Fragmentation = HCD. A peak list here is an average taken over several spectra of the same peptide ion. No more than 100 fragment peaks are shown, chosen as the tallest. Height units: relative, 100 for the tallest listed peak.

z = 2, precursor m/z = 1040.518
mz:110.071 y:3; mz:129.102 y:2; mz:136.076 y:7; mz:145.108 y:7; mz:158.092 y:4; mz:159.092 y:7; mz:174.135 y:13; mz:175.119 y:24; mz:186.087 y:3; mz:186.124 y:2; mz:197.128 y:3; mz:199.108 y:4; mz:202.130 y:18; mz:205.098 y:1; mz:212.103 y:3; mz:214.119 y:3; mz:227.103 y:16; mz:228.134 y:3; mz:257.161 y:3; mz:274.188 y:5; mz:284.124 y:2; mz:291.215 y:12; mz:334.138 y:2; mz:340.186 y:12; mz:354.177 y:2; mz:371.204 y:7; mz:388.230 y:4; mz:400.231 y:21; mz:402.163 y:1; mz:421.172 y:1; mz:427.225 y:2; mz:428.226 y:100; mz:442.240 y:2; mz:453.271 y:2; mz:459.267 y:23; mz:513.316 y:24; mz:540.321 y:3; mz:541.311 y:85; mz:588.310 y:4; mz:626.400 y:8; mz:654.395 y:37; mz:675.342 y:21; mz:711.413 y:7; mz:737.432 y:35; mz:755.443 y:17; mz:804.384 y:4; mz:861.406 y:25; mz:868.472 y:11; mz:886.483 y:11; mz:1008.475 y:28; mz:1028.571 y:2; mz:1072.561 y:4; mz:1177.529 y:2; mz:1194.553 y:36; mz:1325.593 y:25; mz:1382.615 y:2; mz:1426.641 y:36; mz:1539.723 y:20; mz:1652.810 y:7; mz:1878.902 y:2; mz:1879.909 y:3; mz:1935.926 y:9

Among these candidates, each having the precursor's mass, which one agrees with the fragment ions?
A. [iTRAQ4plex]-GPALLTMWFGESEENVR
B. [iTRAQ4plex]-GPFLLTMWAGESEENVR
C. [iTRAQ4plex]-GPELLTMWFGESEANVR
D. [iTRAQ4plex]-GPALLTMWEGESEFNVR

Answer: C

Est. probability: 99%
What each peak is:
ion	m/z
cleaved tag	145.108
y1-NH3	158.092
W immonium	159.092
a1	174.135
y1	175.119
AN internal	186.087
NV-CO internal	186.124
PE-CO internal	199.108
b1	202.130
FG internal	205.098
NV internal	214.119
PE internal	227.103
y2-NH3	257.161
y2	274.188
FGE internal	334.138
PEL internal	340.186
y3-NH3	371.204
y3	388.230
a3	400.231
SEAN internal	402.163
FGES internal	421.172
b3	428.226
y4-NH3	442.240
PELL internal	453.271
y4	459.267
a4	513.316
b4	541.311
y5	588.310
a5	626.400
b5	654.395
y6	675.342
b6-H2O	737.432
b6	755.443
y7	804.384
y8	861.406
b7-H2O	868.472
b7	886.483
y9	1008.475
b8	1072.561
y10-NH3	1177.529
y10	1194.553
y11	1325.593
y12	1426.641
y13	1539.723
y14	1652.810
y16	1878.902
y16 iso1	1879.909